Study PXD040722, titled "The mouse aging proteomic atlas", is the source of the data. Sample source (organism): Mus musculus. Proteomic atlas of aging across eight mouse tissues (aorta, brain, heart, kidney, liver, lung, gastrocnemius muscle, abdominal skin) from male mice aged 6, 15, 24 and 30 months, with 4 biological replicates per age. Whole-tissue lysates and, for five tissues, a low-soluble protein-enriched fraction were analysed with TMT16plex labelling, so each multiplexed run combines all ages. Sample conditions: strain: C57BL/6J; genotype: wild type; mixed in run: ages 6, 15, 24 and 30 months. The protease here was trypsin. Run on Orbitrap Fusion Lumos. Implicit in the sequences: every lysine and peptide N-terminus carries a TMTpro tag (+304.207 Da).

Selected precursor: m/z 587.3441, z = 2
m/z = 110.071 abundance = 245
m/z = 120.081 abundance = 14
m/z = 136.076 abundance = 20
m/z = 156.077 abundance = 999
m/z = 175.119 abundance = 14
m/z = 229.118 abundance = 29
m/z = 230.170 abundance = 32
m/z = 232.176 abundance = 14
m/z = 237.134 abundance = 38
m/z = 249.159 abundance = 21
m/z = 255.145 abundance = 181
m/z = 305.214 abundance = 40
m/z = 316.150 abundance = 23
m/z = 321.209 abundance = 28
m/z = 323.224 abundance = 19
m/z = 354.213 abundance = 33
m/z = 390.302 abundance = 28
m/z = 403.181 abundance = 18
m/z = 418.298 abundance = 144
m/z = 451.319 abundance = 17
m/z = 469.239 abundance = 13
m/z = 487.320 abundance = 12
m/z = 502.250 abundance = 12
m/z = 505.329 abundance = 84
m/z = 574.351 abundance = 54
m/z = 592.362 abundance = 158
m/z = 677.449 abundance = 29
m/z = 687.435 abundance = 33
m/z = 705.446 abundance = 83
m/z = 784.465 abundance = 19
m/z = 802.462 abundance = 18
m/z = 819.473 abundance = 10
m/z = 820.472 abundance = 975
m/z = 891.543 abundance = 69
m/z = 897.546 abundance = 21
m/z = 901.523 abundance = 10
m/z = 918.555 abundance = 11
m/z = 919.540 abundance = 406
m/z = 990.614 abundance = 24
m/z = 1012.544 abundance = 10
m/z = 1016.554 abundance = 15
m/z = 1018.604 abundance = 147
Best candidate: LSSLDVVH (firm, 99%)
Modified residues: only the fixed ones | Elemental formula: C46[13C]7H89N11[15N]2O16 | Calculated monoisotopic mass: 1172.6726 Da | Bonds covered: 7 of 7 | Protein: Glycine N-acyltransferase (Glyat, Q91XE0) | Location: 170-177 | Species: Mus musculus | Precursor neutral mass: 1172.674 Da
Identified fragments: imm(H) 110.07 | y1 156.08 | LD internal 229.12 | y2-H2O 237.13 | y2 255.15 | tag ion 305.21 | SLD internal 316.15 | y3 354.21 | a1 390.30 | SSLD internal 403.18 | b1 418.30 | y4 469.24 | b2-H2O 487.32 | b2 505.33 | b3-H2O 574.35 | b3 592.36 | a4 677.45 | b4-H2O 687.44 | b4 705.45 | b5-H2O 802.46 | b5 820.47 | a6 891.54 | b6-H2O 901.52 | b6 919.54 | a7 990.61 | b7 1018.60